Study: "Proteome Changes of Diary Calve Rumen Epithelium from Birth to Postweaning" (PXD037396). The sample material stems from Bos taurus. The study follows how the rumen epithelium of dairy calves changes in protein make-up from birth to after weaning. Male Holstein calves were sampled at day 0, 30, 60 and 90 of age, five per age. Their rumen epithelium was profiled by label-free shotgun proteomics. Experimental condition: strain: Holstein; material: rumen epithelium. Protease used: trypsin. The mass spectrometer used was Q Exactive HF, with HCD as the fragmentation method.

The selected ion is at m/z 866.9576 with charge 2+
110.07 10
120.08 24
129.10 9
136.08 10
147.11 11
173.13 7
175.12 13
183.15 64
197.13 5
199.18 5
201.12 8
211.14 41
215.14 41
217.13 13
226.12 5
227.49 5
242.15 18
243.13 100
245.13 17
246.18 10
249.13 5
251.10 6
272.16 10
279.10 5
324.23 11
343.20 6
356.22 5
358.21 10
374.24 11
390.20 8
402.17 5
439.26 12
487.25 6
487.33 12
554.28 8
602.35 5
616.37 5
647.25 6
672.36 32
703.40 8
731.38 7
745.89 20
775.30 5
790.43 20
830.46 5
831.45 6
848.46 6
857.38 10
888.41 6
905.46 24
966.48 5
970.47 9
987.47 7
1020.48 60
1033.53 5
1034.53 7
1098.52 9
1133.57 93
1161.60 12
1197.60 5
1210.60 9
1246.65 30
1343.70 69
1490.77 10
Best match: IEFPILDDSSELQVK (99%)
Modifications: none
Formula: C78H125N17O27
Calculated mass: 1731.8931 Da
Precursor error: +4.4 ppm
Protein match: CD109 antigen (CD109, A0A3Q1M6A2)
Protein positions: 430-444
Organism: Bos taurus
Measured neutral mass: 1731.901 Da
Residues the ladder does not order: I1-E2
Matched peaks:
  243.13 b2
  1133.57 y10
  1343.70 y12
  183.15 int PI-28
  1020.48 y9
  211.14 int PI
  215.14 a2
  672.36 y12^2
  1246.65 y11
  120.08 imm. F
  905.46 y8
  745.89 y13^2
  790.43 y7
  242.15 int LQ
  245.13 int FP
  217.13 int FP-28
  487.33 y4
  439.26 int PILD
  147.11 y1
  324.23 int PIL
  374.24 y3
  246.18 y2
  1490.77 y13
  358.21 int FPI
  129.10 y1-18
  703.40 y6
  554.28 int PILDD
  390.20 b3
  487.25 b4
  616.37 y5